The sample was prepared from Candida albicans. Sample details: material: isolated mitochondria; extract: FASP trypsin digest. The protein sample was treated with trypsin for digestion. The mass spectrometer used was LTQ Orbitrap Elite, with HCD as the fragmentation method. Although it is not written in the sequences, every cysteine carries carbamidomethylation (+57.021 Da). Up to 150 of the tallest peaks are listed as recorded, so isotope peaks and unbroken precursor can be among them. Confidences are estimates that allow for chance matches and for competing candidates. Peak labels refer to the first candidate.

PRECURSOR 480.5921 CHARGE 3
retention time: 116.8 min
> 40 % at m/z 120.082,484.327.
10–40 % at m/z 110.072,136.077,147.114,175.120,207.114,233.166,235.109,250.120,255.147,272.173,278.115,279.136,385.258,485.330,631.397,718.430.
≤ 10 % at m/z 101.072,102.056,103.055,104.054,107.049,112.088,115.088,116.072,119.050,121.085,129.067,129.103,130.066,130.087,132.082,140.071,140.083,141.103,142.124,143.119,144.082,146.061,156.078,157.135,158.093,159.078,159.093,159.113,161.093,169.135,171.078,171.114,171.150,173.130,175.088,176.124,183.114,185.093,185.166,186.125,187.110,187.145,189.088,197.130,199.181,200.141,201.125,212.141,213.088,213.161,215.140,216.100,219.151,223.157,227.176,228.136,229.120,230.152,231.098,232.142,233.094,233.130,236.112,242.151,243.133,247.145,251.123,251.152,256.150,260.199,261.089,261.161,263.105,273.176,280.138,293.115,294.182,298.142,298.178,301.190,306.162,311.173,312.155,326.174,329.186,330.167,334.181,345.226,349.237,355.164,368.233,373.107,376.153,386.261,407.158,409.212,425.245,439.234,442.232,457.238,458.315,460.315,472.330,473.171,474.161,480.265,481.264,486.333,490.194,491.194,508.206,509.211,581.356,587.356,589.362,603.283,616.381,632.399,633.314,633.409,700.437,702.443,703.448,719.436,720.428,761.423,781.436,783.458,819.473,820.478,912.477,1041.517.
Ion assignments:
y1 +R: 175.120
y2 +P: 272.173
y3 +I: 385.258
y4 +V: 484.327
y5 +F: 631.397
y6 +S: 718.430
y7 +T: 819.473
b2 +NY: 278.115
b3 +E: 407.158
b4 +T: 508.206
y1-17: 158.093
y2-17: 255.147
y3-17: 368.233
b2-17: 261.089
b4-18: 490.194
b5-18: 603.283
a2: 250.120
internal TS-28: 161.093
internal TS-18: 171.078
internal VI-28: 185.166
internal TL-28: 187.145
internal TS: 189.088
internal TL-18: 197.130
internal SF-28: 207.114
internal ET-18: 213.088
internal VI: 213.161
internal TL: 215.140
internal FV-28: 219.151
internal ET: 231.098
internal SF: 235.109
internal FV: 247.145
internal YE: 293.115
internal SFV: 334.181
imm E: 102.056
imm R-17: 112.088
imm F: 120.082
imm Y: 136.077
imm F 13C: 121.085
y1 13C: 176.124
internal SF 13C: 236.112
a2 13C: 251.123
y2-17 13C: 256.150
y2 13C: 273.176
y3 13C: 386.261
y4 13C: 485.330
y4 13C2: 486.333
b4-18 13C: 491.194
b4 13C: 509.211
y5 13C: 632.399
y6 13C: 719.436
y7 13C: 820.478
Proposed sequence: NYETLTSFVIPR - very strong, 99%
Chemical formula: C66H102N16O20
Precursor error: +6.1 ppm
Bond coverage: 10 of 11
Protein match: V-type proton ATPase subunit C (VMA5, Q5A2U9)
Organism: Candida albicans
Stretches of unproven order: N1-Y2